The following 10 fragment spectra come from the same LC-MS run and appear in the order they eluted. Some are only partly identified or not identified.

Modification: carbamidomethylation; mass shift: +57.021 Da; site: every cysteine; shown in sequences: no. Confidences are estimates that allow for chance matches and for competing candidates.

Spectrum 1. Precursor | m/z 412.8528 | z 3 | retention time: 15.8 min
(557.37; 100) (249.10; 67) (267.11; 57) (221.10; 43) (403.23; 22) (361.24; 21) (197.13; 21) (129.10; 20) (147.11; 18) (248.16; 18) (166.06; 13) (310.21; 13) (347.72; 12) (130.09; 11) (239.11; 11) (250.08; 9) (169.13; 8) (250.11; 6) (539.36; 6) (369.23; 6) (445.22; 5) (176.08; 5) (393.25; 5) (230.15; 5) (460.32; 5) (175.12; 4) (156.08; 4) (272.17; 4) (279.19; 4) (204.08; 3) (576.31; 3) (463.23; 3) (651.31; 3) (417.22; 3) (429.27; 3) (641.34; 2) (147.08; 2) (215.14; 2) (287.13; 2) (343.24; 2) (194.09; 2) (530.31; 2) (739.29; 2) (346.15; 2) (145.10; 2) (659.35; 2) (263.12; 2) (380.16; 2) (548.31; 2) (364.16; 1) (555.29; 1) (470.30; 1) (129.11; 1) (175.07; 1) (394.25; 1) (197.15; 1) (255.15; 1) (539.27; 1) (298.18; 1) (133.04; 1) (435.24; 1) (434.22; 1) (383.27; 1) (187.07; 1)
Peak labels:
ion	m/z
a1	129.11
imm(C(cam))	133.04
y1	175.12
y2-NH3	255.15
y2	272.17
y3	369.23
y5	555.29
b6	739.29
Best match: RYDSCGEPPR
Match probability: 0.90
Bond coverage: 5 of 9
Measured neutral mass: 1235.537 Da
Residues the ladder does not order: R1-C5
Likely interfering peptide: EHPVLTK, 2+, precursor 412.24. Ions: y1 147.11, y2 248.16, b2 267.11, y3 361.24, b3 364.16, y4 460.32, b4 463.23, y5 557.37, b5 576.31

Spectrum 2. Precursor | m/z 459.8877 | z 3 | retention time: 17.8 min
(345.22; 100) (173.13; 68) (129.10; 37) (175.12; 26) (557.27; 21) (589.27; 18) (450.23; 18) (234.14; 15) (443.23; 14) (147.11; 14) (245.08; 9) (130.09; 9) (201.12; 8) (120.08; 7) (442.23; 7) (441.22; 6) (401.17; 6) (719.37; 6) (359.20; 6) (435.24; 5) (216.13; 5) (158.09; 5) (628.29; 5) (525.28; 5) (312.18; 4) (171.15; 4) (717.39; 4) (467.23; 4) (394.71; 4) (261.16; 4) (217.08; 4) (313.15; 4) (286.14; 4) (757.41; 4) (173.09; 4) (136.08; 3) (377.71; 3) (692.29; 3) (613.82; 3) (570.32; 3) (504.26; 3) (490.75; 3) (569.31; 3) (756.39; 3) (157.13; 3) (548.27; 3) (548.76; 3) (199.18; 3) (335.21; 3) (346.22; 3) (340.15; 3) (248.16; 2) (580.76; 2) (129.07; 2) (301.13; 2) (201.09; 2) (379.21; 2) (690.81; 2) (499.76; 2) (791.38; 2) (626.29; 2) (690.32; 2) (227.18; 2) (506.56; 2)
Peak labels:
ion	m/z
y1-H2O	129.10
y1-NH3	130.09
y1	147.11
a2	173.13
b2	201.12
y2	261.16
y7-CH4SO++	435.24
y7++	467.23
y9-CH4SO++	557.27
y9-NH3++	580.76
y9++	589.27
y5-CH4SO	628.29
y5	692.29
y6-CH4SO	756.39
Best match: SLDELKM(+15.99)M(+15.99)HNK
Match probability: 0.99
Bond coverage: 5 of 10
Measured neutral mass: 1376.641 Da
Residues the ladder does not order: S1-L2, D3-E4, L5-K6, M7-H9

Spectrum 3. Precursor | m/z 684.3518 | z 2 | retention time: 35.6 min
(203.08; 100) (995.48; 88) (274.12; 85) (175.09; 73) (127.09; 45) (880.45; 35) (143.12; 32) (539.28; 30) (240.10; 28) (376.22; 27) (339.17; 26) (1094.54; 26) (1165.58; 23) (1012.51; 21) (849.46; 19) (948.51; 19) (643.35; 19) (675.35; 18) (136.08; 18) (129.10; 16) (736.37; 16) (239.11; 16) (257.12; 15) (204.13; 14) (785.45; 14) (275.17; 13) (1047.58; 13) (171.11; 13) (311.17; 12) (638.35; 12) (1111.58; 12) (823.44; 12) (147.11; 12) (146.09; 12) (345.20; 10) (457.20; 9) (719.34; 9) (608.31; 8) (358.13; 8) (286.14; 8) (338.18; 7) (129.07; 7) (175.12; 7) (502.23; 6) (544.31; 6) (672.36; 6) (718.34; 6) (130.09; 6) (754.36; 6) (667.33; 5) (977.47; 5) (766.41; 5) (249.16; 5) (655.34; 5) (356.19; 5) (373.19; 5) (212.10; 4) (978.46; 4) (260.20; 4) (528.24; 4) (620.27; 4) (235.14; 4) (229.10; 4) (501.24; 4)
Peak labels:
ion	m/z
y1-H2O	129.10
y1-NH3	130.09
imm(Y)	136.08
y1	147.11
b2-H2O	239.11
b2-NH3	240.10
b2	257.12
y2	260.20
b3-H2O	338.18
b3-NH3	339.17
b3	356.19
b4-H2O	501.24
b4-NH3	502.23
y5-CH4SO	544.31
y5	608.31
y6-CH4SO	672.36
p-H2O++	675.35
y6-NH3	719.34
y6	736.37
y7-CH4SO	785.45
y7	849.46
y8-CH4SO	948.51
y8-NH3	995.48
y8	1012.51
y9-CH4SO	1047.58
y9-NH3	1094.54
y9	1111.58
Best match: QQVYLQM(+15.99)NSLK
Match probability: 0.99
Bond coverage: 7 of 10
Measured neutral mass: 1366.689 Da
Residues the ladder does not order: M7-S9

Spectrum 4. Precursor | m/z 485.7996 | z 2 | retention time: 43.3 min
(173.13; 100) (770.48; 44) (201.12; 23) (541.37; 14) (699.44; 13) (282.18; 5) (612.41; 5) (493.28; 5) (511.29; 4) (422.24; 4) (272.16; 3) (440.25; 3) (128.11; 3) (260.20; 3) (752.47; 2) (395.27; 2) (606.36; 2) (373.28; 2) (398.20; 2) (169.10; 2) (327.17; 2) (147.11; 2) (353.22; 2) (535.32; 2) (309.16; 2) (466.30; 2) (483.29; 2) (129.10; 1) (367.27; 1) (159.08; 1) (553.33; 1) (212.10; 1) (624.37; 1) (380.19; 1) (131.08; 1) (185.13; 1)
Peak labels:
ion	m/z
y1-H2O	129.10
int. AS-CO	131.08
y1	147.11
int. AS	159.08
int. AP	169.10
a2	173.13
int. IA	185.13
b2	201.12
y2	260.20
b3	272.16
int. PAL	282.18
int. ASAP	327.17
int. APAL	353.22
y3	373.28
int. PALI	395.27
y5	541.37
y6	612.41
y7	699.44
y8-H2O	752.47
y8	770.48
Best match: SIASAPALIK
Match probability: 0.99
Bond coverage: 7 of 9
Measured neutral mass: 969.585 Da
Residues the ladder does not order: S1-I2, P6-A7

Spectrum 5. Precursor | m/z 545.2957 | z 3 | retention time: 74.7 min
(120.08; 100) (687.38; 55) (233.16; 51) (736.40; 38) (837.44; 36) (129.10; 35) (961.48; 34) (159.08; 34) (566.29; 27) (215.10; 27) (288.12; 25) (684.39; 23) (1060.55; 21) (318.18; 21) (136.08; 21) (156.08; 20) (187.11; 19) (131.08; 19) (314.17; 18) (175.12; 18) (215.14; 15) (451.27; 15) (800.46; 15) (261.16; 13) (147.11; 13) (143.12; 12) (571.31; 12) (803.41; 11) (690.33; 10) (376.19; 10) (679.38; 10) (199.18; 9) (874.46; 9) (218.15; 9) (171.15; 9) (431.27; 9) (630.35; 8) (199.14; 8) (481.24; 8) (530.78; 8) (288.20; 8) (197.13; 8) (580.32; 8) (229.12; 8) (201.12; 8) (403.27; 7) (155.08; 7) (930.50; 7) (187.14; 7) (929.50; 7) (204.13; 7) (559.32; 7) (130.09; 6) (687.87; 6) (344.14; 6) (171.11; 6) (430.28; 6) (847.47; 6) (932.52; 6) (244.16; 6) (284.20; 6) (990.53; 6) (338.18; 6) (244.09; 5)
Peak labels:
ion	m/z
imm(F)	120.08
imm(Y)	136.08
y1	156.08
a2	233.16
b2	261.16
int. DVV	314.17
b3	376.19
y8++	481.24
y9++	530.78
y10-H2O++	571.31
y10++	580.32
y5	690.33
y6	803.41
y7	874.46
y8	961.48
y9	1060.55
Best match: FLDVVVSALSRQYH
Match probability: 0.99
Bond coverage: 9 of 13
Measured neutral mass: 1632.865 Da
Residues the ladder does not order: F1-L2, S10-Y13
Likely interfering peptide: SAEIGAEALAR, 2+, precursor 544.29. Ions: b2 159.08, y1 175.12, b3 288.12, y5 559.32, y6 630.35, y7 687.38, y8 800.46, y9 929.50

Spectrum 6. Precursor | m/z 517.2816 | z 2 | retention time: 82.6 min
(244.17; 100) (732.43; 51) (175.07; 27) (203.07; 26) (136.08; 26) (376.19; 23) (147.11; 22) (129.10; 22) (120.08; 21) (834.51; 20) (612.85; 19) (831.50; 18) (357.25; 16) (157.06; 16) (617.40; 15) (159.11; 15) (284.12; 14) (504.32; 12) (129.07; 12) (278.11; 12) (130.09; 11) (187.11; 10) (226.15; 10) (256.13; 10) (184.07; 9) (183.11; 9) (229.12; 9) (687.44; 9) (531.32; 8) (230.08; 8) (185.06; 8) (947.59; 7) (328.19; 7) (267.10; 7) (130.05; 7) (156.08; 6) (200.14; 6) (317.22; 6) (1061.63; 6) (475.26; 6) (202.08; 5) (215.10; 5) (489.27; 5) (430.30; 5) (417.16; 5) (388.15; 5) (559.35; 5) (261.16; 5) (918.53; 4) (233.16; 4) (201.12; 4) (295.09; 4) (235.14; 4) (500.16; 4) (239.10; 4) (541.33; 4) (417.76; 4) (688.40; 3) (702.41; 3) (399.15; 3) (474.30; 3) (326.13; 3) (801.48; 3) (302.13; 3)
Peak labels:
ion	m/z
imm(F)	120.08
y1-H2O	129.10
y1-NH3	130.09
y1	147.11
y3	357.25
y4	504.32
Best match: EIEGTFPIK
Match probability: 0.80
Next best: EIEGTFIPK, probability 0.10
Measured neutral mass: 1032.549 Da

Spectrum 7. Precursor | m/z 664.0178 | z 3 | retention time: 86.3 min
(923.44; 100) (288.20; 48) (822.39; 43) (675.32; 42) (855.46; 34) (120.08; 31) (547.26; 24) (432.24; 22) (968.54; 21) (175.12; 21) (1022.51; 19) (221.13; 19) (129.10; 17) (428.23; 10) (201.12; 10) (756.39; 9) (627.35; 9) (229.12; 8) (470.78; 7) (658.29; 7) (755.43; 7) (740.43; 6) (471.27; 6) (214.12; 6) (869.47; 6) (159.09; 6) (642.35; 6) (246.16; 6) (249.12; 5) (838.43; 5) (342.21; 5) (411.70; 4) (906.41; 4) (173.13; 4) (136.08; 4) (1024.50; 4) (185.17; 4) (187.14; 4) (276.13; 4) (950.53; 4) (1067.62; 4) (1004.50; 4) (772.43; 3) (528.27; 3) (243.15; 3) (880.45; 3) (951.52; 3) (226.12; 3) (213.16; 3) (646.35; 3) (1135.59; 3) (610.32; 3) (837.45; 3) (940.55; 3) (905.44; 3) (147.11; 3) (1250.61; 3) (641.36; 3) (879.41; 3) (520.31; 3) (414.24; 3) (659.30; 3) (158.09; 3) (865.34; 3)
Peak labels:
ion	m/z
imm(F)	120.08
y1-NH3	158.09
imm(W)	159.09
int. VT-CO	173.13
y1	175.12
int. VL-CO	185.17
int. VT	201.12
int. VL	213.16
b2	214.12
int. TF-CO	221.13
int. LD	229.12
int. NK	243.15
y2	246.16
int. TF	249.12
int. FQ	276.13
y6++	411.70
int. KEGV	414.24
b8++	428.23
y3	432.24
b5	528.27
y4	547.26
b6-NH3	610.32
b6	627.35
y5-NH3	658.29
y5	675.32
b7	740.43
y6	822.39
b8-H2O	837.45
b8-NH3	838.43
b8	855.46
y15-NH3++	880.45
y7-NH3	906.41
y7	923.44
a9	940.55
b9-H2O	950.53
b9-NH3	951.52
b9	968.54
y8-H2O	1004.50
y8	1022.51
b10	1067.62
y9	1135.59
y10	1250.61
Best match: VNKEGVLDLVTFQDWAR
Match probability: 0.99
Bond coverage: 13 of 16
Measured neutral mass: 1989.032 Da
Residues the ladder does not order: V1-N2, K3-G5

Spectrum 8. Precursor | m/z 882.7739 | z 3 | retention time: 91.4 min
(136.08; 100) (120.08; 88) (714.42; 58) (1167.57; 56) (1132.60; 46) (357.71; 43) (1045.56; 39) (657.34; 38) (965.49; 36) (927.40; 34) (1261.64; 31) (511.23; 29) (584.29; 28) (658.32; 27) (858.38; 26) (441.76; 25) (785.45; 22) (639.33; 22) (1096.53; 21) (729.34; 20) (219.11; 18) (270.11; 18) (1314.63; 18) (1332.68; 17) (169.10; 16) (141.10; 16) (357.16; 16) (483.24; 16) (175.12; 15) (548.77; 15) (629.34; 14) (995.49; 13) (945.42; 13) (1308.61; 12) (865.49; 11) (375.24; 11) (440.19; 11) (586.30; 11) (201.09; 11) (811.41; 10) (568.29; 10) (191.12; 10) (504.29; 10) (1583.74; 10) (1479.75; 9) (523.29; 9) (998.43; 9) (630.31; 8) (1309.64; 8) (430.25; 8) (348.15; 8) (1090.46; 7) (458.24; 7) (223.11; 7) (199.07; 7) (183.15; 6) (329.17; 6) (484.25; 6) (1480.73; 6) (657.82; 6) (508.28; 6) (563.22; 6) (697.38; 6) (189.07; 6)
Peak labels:
ion	m/z
imm(F)	120.08
imm(Y)	136.08
int. AP-CO	141.10
int. AP	169.10
y1	175.12
b2	189.07
int. AF-CO	191.12
int. AE	201.09
int. AF	219.11
int. FAE	348.15
int. PGMA	357.16
y6++	357.71
y3	375.24
a5	430.25
int. PGPGM	440.19
y8++	441.76
b5	458.24
int. PAPIE	508.28
int. PGPGMA	511.23
y9++	523.29
b7-H2O	568.29
b7	586.30
a8	629.34
b8-H2O	639.33
b8	657.34
y6-NH3	697.38
y6	714.42
y7	785.45
b10	811.41
b12	965.49
y19++	995.49
y9	1045.56
b13	1096.53
y10	1132.60
b14	1167.57
y11	1261.64
b15	1314.63
y12	1332.68
y13	1479.75
b18-H2O	1583.74
Best match: MGVGLGAAPGPGMAFAESYPAPIETVR
Match probability: 0.99
Bond coverage: 17 of 26
Measured neutral mass: 2645.300 Da
Residues the ladder does not order: M1-G2, V3-L5, G6-A7, P9-G10, P11-G12, P22-E24, T25-V26

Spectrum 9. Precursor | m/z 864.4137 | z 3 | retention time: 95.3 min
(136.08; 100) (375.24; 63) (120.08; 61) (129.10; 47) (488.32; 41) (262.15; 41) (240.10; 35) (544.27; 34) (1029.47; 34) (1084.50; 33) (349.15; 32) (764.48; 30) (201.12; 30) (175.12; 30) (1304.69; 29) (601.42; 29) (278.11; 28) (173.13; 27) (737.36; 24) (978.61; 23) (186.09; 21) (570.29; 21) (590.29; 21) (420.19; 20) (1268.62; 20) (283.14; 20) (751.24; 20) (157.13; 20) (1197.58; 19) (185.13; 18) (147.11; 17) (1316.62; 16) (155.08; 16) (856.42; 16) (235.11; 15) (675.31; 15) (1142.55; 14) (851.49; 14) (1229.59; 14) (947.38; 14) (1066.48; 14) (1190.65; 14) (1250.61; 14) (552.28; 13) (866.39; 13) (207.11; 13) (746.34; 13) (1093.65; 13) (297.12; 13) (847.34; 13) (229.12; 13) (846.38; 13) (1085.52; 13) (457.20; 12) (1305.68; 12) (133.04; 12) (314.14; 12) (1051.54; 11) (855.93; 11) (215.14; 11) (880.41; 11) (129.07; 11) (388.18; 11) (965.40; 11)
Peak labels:
ion	m/z
y1-H2O	129.10
imm(Y)	136.08
y1	147.11
a2	157.13
b2	185.13
y5	544.27
y6	675.31
Best match: AIEIGMYTGYNTLSM(+15.99)ALAMPENGK
Match probability: 0.50
Next best: AIEIGM(+15.99)YTGYNTLSMALAMPENGK, probability 0.10
Measured neutral mass: 2590.219 Da

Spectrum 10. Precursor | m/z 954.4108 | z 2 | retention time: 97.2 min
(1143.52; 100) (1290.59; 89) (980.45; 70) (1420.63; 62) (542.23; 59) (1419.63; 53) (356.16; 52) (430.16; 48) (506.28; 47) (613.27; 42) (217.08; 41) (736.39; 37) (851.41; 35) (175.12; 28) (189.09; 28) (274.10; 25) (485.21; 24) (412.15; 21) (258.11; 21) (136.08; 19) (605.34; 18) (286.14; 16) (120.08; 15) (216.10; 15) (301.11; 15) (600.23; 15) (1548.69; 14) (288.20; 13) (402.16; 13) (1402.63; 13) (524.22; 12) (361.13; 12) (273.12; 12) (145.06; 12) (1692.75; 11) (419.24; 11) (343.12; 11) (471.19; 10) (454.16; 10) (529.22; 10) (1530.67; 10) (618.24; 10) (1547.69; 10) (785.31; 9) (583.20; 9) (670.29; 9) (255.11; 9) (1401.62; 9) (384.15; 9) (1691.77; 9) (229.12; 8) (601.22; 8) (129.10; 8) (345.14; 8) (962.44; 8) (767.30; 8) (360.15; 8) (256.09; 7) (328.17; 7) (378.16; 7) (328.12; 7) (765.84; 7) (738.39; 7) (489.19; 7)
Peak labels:
ion	m/z
imm(F)	120.08
imm(Y)	136.08
int. GS	145.06
y1	175.12
a2	189.09
int. SQ	216.10
b2	217.08
int. GSQ-H2O	255.11
b3-H2O	256.09
int. QE	258.11
int. GSQ	273.12
b3	274.10
y2	288.20
int. SQE	345.14
b4	361.13
int. EGSQ	402.16
y3	419.24
b5-H2O	471.19
y4	506.28
b6-H2O	600.23
y5	605.34
b6	618.24
y6	736.39
y12-NH3++	765.84
y7	851.41
y8-H2O	962.44
y8	980.45
y9	1143.52
y10	1290.59
y11-H2O	1401.62
y11-H2O iso1	1402.63
y11	1419.63
y11 iso1	1420.63
y12-NH3	1530.67
y12	1547.69
y12 iso1	1548.69
Best match: SEGSQEFYEDMVSMLR
Match probability: 0.99
Bond coverage: 14 of 15
Measured neutral mass: 1906.807 Da
Residues the ladder does not order: S1-E2

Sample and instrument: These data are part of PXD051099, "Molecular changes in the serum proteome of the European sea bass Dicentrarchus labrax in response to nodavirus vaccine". The specimen is from Dicentrarchus labrax. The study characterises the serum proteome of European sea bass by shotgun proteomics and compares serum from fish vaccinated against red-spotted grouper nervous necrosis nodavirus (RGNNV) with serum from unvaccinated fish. Enzyme: trypsin. Which instrument? Orbitrap Exploris 480.